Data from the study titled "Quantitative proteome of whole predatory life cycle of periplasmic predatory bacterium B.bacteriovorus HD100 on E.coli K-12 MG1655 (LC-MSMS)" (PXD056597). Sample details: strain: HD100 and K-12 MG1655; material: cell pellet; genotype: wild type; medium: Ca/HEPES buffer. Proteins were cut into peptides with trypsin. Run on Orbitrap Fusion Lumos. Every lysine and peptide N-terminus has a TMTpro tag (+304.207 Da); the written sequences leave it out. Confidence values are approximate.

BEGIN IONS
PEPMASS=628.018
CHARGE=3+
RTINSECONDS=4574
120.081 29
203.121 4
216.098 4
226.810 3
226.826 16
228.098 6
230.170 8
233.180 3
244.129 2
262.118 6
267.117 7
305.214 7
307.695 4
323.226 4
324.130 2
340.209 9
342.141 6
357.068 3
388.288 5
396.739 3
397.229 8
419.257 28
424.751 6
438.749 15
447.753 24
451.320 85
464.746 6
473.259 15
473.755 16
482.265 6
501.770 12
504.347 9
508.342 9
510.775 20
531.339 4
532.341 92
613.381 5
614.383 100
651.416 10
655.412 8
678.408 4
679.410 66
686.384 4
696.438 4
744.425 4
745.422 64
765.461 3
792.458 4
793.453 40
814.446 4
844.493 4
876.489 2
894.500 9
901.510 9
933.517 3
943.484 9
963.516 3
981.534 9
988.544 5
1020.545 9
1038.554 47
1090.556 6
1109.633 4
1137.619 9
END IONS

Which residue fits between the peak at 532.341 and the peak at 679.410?
The gap equals 147.069 and corresponds to phenylalanine (F), which has a residue mass of 147.068.

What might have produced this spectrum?
1. NLFNTSGVMYK, probability 0.99

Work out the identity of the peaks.
* 614.383 = y2
* 532.341 = b2
* 451.320 = y1
* 679.410 = b3
* 745.422 = y3
* 1038.554 = b7
* 793.453 = b4
* 120.081 = Imm-F
* 419.257 = b1
* 651.416 = a3
* 1137.619 = b8
* 901.510 = y5
* 894.500 = b5
* 504.347 = a2
* 1020.545 = b7-H2O
* 981.534 = b6
* 305.214 = cleaved tag
* 262.118 = FN internal
* 988.544 = y6
* 216.098 = NT internal
* 307.695 = y2++
* 844.493 = y4
* 1109.633 = a8
* 963.516 = b6-H2O
* 765.461 = a4
* 876.489 = b5-H2O
* 244.129 = SGV internal
Likely interfering peptide: YFAAGEFHFGK, 3+, precursor 628.01. Ions: y2 508.342, y3 655.412, b3 686.384, b5 814.446, b6 943.484, b7 1090.556